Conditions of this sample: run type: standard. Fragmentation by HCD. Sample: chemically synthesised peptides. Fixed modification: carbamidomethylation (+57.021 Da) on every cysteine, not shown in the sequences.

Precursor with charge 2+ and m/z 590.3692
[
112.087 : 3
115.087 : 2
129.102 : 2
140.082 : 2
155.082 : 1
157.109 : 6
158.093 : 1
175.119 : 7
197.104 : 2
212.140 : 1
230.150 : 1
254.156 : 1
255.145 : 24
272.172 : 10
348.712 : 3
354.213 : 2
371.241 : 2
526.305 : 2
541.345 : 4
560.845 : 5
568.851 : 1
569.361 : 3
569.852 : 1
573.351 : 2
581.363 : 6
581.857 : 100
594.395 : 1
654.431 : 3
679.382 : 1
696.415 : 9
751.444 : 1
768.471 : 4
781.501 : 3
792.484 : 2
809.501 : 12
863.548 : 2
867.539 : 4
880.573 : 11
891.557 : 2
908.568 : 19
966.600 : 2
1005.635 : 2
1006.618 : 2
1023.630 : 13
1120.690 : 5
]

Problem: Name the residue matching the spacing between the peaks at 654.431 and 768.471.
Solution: The separation is 114.040, consistent with asparagine (N) at residue mass 114.043.

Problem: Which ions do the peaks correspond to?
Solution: y1+ 175.119, y2+ 272.172, y3+ 371.241, y5+ 541.345, y6+ 654.431, y7+ 768.471, y8+ 867.539, y9+ 966.600, y10+ 1023.630, b5+ 526.305, b7+ 696.415, b7++ 348.712, b8+ 809.501, b9+ 908.568, y1-H2O+ 157.109, y1-NH3+ 158.093, y2-NH3+ 255.145, y3-NH3+ 354.213, y7-NH3+ 751.444, b2-NH3+ 197.104, b7-NH3+ 679.382, a8+ 781.501, a9+ 880.573, p-H2O++ 581.363, p-NH3++ 581.857, imm(R-NH3) 112.087

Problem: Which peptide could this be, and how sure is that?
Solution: RGVVNLGLVPR
P(correct): 99%

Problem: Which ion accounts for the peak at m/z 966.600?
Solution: m/z 966.600 is y9+: the last 9 residues (VVNLGLVPR), charge 1+.

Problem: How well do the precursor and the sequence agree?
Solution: The calculated value is m/z 590.3697, and the resulting error is -0.8 ppm.